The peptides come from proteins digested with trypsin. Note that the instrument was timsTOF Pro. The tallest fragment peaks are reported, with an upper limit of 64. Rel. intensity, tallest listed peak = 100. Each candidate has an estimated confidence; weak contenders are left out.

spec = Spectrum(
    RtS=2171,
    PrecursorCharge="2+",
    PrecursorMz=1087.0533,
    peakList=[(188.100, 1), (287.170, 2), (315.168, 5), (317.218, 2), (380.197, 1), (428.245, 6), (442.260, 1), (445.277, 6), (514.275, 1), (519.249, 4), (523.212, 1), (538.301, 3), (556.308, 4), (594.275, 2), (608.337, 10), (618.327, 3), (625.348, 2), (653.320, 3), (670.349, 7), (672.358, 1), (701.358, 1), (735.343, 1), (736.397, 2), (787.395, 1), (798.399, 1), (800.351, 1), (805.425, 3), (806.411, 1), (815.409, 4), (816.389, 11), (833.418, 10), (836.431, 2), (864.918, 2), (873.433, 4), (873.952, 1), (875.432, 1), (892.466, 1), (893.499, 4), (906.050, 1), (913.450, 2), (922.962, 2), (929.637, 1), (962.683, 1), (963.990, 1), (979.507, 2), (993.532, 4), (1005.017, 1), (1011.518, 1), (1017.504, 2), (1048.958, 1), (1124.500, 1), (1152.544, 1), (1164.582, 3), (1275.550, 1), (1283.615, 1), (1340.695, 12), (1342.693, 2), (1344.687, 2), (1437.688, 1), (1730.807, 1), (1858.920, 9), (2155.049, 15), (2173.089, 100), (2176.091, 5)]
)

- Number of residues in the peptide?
  20 residues long.

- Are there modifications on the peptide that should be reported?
  None to report.

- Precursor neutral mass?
  It is 2172.092 Da, since (m/z − 1.00728) × 2 gives that value.

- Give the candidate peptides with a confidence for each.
  NTVLQNYPSYTGVQYGAVAK
Estimated probability: 0.99

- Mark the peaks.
  188.100 [a2], 287.170 [a3], 315.168 [b3], 317.218 [y3], 428.245 [b4], 445.277 [y5], 538.301 [b5-H2O], 556.308 [b5], 608.337 [y6], 653.320 [b6-NH3], 670.349 [b6], 736.397 [y7], 815.409 [b7-H2O], 816.389 [b7-NH3], 833.418 [b7], 864.918 [y16-NH3++], 873.433 [y16++], 913.450 [b8-NH3], 979.507 [y18++], 993.532 [y10], 1017.504 [b9], 1340.695 [y13], 1437.688 [b13], 1858.920 [y17], 2173.089 [p]

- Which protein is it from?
  SusC-like TonB-dependent receptor (Fjoh_3945, A5FCW4), residues 1053 to 1072.

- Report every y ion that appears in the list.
  y3, y5, y6, y7, y10, y13, y16, y17 and y18.

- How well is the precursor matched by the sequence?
  The theoretical value, m/z 1087.0498, yields a relative error of +3.2 ppm.